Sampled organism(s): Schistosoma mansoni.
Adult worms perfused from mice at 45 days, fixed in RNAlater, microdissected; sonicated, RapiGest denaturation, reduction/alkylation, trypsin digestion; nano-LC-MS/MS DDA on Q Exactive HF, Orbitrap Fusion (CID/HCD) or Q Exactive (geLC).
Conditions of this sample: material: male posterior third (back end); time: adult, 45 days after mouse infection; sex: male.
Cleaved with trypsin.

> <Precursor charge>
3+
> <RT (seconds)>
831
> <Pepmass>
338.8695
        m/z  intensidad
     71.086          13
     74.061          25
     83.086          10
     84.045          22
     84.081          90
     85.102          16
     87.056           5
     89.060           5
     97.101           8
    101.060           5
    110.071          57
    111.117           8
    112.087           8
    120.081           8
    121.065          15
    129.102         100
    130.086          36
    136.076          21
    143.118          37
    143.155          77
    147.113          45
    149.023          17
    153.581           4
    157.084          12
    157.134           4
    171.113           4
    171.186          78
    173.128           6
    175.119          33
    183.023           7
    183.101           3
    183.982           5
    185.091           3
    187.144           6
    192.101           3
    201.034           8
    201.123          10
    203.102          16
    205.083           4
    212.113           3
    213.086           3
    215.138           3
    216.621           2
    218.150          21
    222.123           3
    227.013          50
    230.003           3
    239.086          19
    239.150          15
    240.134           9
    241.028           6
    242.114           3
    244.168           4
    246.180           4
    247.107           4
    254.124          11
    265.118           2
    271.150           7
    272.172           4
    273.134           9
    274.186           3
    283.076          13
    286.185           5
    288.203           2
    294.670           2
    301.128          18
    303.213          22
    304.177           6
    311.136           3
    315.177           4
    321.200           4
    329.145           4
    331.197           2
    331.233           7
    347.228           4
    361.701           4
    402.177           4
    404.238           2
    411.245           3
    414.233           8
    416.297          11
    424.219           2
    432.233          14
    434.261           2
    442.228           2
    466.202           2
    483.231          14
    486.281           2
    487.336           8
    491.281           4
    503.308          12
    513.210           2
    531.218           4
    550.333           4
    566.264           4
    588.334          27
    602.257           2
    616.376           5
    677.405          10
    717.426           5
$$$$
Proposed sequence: AVQKPGSSLK
Confidence: confident, 99%
PTMs: none
Chemical formula: C44H79N13O14
Mass error: -0.3 ppm
Share of listed intensity explained: 32%
Backbone bonds with an ion: 6 of 9
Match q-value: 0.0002
Taxon: Schistosoma mansoni
Observed mass: 1013.587 Da
Matched peaks: y1-H2O at 129.102, immonium K-NH3 at 84.081, y1 at 147.113, a2 at 143.118, y1-NH3 at 130.086, y6 at 588.334, y1^2+ at 74.061, immonium Q-NH3 at 84.045, y8-NH3^2+ at 414.233, y3 at 347.228, b2 at 171.113, y5 at 491.281, y6^2+ at 294.670, y4 at 434.261
Further peaks fit a co-eluting peptide: HYTEAIKR/3 at m/z 339.85, with y1 at 175.119, b2 at 301.128, y2 at 303.213, b3 at 402.177, y3 at 416.297, y4 at 487.336, b4 at 531.218, b5 at 602.257, y5 at 616.376, y6 at 717.426